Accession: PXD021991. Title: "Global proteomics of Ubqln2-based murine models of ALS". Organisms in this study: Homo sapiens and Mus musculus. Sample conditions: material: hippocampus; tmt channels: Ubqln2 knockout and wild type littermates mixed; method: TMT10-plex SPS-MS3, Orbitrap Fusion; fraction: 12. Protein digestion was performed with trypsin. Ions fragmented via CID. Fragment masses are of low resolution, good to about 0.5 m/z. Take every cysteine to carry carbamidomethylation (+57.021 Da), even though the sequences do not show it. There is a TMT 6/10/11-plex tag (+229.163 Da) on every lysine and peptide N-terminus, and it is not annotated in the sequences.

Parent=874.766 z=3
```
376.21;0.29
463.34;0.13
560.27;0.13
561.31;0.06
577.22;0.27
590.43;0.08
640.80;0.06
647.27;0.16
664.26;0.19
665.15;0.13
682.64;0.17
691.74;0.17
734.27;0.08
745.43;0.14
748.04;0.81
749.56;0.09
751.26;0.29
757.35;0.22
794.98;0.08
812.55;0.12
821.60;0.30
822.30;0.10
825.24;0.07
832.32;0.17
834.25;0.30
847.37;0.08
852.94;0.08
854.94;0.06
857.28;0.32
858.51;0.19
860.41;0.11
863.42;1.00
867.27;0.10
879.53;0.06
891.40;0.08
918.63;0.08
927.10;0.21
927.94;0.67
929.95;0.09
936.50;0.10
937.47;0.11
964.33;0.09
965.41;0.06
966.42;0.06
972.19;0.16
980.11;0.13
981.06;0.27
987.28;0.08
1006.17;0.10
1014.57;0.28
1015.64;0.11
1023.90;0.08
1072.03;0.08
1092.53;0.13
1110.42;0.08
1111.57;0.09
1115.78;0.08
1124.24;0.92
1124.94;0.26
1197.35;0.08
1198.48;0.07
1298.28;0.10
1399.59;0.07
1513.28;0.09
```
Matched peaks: 376.21 y1 | 463.34 y2 | 560.27 y3-NH3 | 561.31 y3-NH3 isotope | 577.22 y3 | 640.80 b10-H2O^2 | 647.27 y4-NH3 | 664.26 y4 | 734.27 y5-NH3 | 751.26 y5 | 757.35 b12^2 | 821.60 b13^2 | 860.41 b6-H2O | 936.50 b15^2 | 937.47 y15^2 | 980.11 b16^2 | 1014.57 b17-H2O^2 | 1023.90 b17^2 | 1092.53 y8-H2O | 1110.42 y8 | 1124.24 b19^2 | 1197.35 b9 | 1198.48 b9 isotope | 1399.59 b11
Hits:
1. GLDYAEM(+15.99)TATTLETESSNSK, probability 0.99
Modifications: oxidation on M7; Cleavages seen: 10 of 19; Organism: Mus musculus; Neutral mass: 2621.276 Da